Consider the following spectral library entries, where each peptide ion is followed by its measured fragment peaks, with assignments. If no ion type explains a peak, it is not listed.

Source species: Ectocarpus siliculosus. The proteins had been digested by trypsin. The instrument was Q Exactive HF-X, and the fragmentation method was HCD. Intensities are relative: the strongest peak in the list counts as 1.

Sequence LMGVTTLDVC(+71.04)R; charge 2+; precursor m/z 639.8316
104.053,0.080 M immonium
175.120,0.304 y1
217.137,1.000 a2
245.131,0.446 b2
258.144,0.088 int GVT
288.138,0.104 int MGV
302.154,0.614 b3
349.165,0.075 y2
448.234,0.250 y3
563.265,0.268 y4
676.354,0.193 y5
777.394,0.360 y6
878.441,0.952 y7
977.513,0.110 y8
1034.531,0.803 y9
1165.569,0.074 y10
Probability correct: 0.90